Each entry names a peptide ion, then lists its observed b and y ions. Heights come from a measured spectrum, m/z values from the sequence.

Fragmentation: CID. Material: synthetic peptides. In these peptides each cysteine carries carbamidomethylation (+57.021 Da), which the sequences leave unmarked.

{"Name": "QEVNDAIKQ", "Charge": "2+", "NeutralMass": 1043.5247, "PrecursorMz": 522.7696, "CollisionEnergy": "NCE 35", "mass_to_charge": [258.108,275.171,357.177,388.255,394.219,458.740,459.293,574.320,586.247,657.284,688.362,770.368,787.431,898.463], "ab": [17,100,11,22,17,17,83,22,6,6,39,22,22,17], "ion": ["b2","y2","b3","y3","y7(2+)","y8(2+)","y4","y5","b5","b6","y6","b7","y7","b8"]}

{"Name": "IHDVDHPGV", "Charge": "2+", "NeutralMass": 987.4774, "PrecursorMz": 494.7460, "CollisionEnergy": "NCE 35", "mass_to_charge": [251.150,272.160,359.169,366.177,407.696,409.219,436.206,438.204,465.246,524.246,580.273,623.315,717.331,738.342], "ab": [52,67,2,11,2,3,19,89,5,5,7,12,68,100], "ion": ["b2","y3","b6(2+)","b3","b7(2+)","y4","b8(2+)","y8(2+)","b4","y5","b5","y6","b6","y7"]}

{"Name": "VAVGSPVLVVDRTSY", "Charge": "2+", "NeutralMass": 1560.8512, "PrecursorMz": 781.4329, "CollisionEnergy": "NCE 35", "mass_to_charge": [269.113,270.181,327.203,370.161,414.235,420.217,511.287,526.262,574.819,596.856,610.356,618.335,641.289,646.846,647.380,690.896,696.380,723.440,731.899,740.357,822.508,839.426,921.577,952.510,1036.604,1051.578,1148.631,1192.705,1235.663,1292.684,1293.753,1391.753], "ab": [5,3,2,2,9,1,3,13,13,7,11,6,44,4,12,23,63,22,10,76,29,41,13,30,6,6,100,8,11,31,21,5], "ion": ["y2","b3","b4","y3","b5","y7(2+)","b6","y4","y10(2+)","b12(2+)","b7","y11(2+)","y5","y12(2+)","b13(2+)","b14(2+)","y13(2+)","b8","y14(2+)","y6","b9","y7","b10","y8","b11","y9","y10","b12","y11","y12","b13","y13"]}

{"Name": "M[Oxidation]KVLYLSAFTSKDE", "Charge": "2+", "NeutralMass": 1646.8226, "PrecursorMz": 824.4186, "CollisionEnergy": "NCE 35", "mass_to_charge": [263.087,276.138,375.206,391.182,461.757,478.214,488.290,499.245,535.291,579.262,580.777,585.815,629.331,637.319,651.353,686.853,693.378,726.330,750.901,764.438,797.368,851.470,884.400,922.507,997.484,1069.575,1160.547,1170.623,1257.655,1273.631,1372.699,1385.750,1500.777], "ab": [3,15,36,11,3,21,29,1,4,36,1,4,4,3,35,4,24,38,96,57,35,18,81,28,71,36,88,25,18,100,51,4,1], "ion": ["y2","b2","b3","y3","b8(2+)","y4","b4","y9(2+)","b9(2+)","y5","y10(2+)","b10(2+)","b11(2+)","y11(2+)","b5","y12(2+)","b12(2+)","y6","y13(2+)","b6","y7","b7","y8","b8","y9","b9","y10","b10","b11","y11","y12","b12","b13"]}

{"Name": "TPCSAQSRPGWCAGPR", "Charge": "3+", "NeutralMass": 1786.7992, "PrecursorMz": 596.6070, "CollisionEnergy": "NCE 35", "mass_to_charge": [199.108,359.138,400.230,444.703,446.170,450.711,517.208,528.761,560.261,572.277,636.307,645.266,671.825,715.341,746.340,795.357,843.883,900.414], "ab": [5,5,5,11,5,5,5,11,20,39,45,5,82,80,2,100,20,14], "ion": ["b2","b3","y4","b8(2+)","b4","y8(2+)","b5","y9(2+)","y5","y10(2+)","y11(2+)","b6","y12(2+)","y13(2+)","y6","y14(2+)","y15(2+)","y8"]}

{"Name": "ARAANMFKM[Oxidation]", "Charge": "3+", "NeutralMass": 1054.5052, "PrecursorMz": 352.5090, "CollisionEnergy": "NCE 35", "mass_to_charge": [166.053,185.614,221.112,228.146,242.635,286.632,294.148,308.155,343.654,370.220,381.689,441.217,445.737,484.263,572.257,615.303], "ab": [4,1,9,4,15,23,84,20,7,8,5,100,4,23,15,5], "ion": ["y1","b4(2+)","y3(2+)","b2","b5(2+)","y4(2+)","y2","b6(2+)","y5(2+)","b4","b7(2+)","y3","b8(2+)","b5","y4","b6"]}

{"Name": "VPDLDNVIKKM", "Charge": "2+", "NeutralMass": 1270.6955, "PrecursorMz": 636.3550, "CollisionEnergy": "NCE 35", "mass_to_charge": [278.153,406.248,480.781,519.332,540.266,561.830,586.821,618.401,732.444,753.378,847.471,866.462,960.555,1122.652], "ab": [30,30,10,20,20,30,10,90,100,20,50,20,20,10], "ion": ["y2","y3","y8(2+)","y4","b5","b10(2+)","y10(2+)","y5","y6","b7","y7","b8","y8","b10"]}

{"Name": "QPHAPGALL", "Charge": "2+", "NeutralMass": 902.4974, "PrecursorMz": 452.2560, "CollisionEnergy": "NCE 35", "mass_to_charge": [132.102,226.119,245.186,294.648,316.223,330.167,363.178,373.245,386.709,434.215,470.297,588.289,659.326,678.393,772.410], "ab": [8,16,24,2,2,4,4,34,100,24,6,4,14,52,22], "ion": ["y1","b2","y2","b6(2+)","y3","b7(2+)","b3","y4","b8(2+)","b4","y5","b6","b7","y7","b8"]}

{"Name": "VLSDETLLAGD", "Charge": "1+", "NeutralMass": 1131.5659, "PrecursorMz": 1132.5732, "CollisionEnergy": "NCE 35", "mass_to_charge": [544.261,589.319,645.309,758.393,871.477,920.421,942.514,999.536], "ab": [1,2,5,28,51,2,100,31], "ion": ["b5","y6","b6","b7","b8","y9","b9","b10"]}

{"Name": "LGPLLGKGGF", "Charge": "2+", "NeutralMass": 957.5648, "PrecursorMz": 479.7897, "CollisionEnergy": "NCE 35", "mass_to_charge": [166.086,268.166,346.211,381.250,394.737,397.250,408.224,423.248,465.246,494.334,551.355,578.330,679.450,691.414,788.466,793.493,845.488], "ab": [6,3,2,9,100,4,2,6,59,33,2,19,2,3,3,2,2], "ion": ["y1","b3","y7(2+)","b4","y8(2+)","b9(2+)","y4","y9(2+)","y5","b5","b6","y6","b7","y7","y8","b9","y9"]}